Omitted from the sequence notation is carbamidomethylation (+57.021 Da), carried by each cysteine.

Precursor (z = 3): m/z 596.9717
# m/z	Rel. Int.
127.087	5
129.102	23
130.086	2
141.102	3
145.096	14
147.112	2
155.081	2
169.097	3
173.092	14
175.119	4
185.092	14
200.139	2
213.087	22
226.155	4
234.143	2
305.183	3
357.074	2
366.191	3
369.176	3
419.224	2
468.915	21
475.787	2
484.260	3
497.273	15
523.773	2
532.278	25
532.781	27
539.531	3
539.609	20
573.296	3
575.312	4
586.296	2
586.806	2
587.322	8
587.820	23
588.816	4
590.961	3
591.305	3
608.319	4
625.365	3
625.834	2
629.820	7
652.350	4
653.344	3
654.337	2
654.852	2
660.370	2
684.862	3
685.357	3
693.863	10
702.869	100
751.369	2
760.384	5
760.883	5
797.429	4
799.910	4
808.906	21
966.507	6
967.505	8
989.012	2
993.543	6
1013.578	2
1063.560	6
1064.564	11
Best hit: ATPDPGTHSKHQLNASK
Assignment confidence: high, 99%
Formula: C75H121N25O26
Mass error: +1.0 ppm
Share of listed intensity explained: 48%
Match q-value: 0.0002
Protein match: G patch domain-containing protein 1 (GPATCH1, Q9BRR8)
Position in protein: 401-417
Taxon: Homo sapiens
Stretches of unproven order: H8-K10, Q12-L13
Assigned peaks:
129.10 y1-18
130.09 y1-17
145.10 a2
147.11 y1
155.08 b2-18
173.09 b2
234.14 y2
305.18 y3
419.22 y4
539.61 y15^3
573.30 y16^3
575.31 y10^2
590.96 p-18^3
591.31 p-17^3
625.83 y11^2
654.34 y12^2
660.37 y6
693.86 y13-18^2
702.87 y13^2
751.37 y14-18^2
760.38 y14^2
760.88 y14^2 isotope
797.43 y7
799.91 y15-18^2
808.91 y15^2

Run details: The study's record names Homo sapiens and Mus musculus. Protease for the digest: trypsin. Acquired on Q Exactive.